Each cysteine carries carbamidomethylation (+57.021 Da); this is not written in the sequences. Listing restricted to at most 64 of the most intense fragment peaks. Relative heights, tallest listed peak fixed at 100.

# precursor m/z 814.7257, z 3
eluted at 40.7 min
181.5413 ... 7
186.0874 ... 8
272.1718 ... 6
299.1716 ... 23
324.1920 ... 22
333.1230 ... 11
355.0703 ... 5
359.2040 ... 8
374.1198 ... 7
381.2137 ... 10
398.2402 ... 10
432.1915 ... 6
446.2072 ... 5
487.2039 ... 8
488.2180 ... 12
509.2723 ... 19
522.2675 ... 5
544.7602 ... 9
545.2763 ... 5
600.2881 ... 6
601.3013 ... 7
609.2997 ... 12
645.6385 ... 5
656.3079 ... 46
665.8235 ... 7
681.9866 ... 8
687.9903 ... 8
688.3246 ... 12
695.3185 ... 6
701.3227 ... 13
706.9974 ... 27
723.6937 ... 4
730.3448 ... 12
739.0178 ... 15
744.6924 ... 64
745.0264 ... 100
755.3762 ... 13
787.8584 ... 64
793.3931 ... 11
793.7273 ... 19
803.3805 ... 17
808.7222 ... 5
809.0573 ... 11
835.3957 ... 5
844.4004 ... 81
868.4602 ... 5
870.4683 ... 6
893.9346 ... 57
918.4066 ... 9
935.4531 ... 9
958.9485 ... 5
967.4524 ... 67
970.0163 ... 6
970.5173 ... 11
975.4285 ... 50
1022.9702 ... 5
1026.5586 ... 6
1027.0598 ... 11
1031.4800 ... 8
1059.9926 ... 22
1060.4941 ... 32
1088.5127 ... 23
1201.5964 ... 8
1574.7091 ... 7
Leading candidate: (-17.03)-QVLGQM(+15.99)VIDEELLGDGHSYSPR 0.99
Elemental formula: C105H164N28O37S
Theoretical neutral mass: 2441.1533 Da
Mass error: +0.8 ppm
Bonds covered: 18 of 21
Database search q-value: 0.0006
From protein: Proteasome subunit beta type-4 (PSMB4, P28070)
Species: Homo sapiens
Precursor neutral mass: 2441.155 Da
Fragment matches:
- internal GQ, 186.0874
- y2+, 272.1718
- internal LGQ, 299.1716
- b3+, 324.1920
- internal GQM(+15.99), 333.1230
- y3+, 359.2040
- internal DEE, 374.1198
- b4+, 381.2137
- internal VLGQ, 398.2402
- internal GQM(+15.99)V, 432.1915
- internal LGQM(+15.99), 446.2072
- internal IDEE, 487.2039
- y9++, 488.2180
- b5+, 509.2723
- y4+, 522.2675
- y10++, 544.7602
- y11++, 601.3013
- y5+, 609.2997
- b6+, 656.3079
- y12++, 665.8235
- y19+++, 706.9974
- y13++, 730.3448
- y20+++, 744.6924
- y20+++ isotope, 745.0264
- b7+, 755.3762
- y14++, 787.8584
- parent-CH4SO+++, 793.3931
- parent-CH4SO+++ isotope, 793.7273
- y7+, 803.3805
- parent-H2O+++, 808.7222
- parent-NH3+++, 809.0573
- y15-H2O++, 835.3957
- y15++, 844.4004
- b8+, 868.4602
- y16++, 893.9346
- y8+, 918.4066
- y17-CH4SO++, 935.4531
- y17++, 967.4524
- y9+, 975.4285
- y18-NH3++, 1022.9702
- y18++, 1031.4800
- y19++, 1059.9926
- y19++ isotope, 1060.4941
- y10+, 1088.5127
- y11+, 1201.5964
- y14+, 1574.7091

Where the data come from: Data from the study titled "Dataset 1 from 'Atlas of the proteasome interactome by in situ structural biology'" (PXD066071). Taxon: Homo sapiens. The proteins had been digested by trypsin. MS instrument: Orbitrap Eclipse.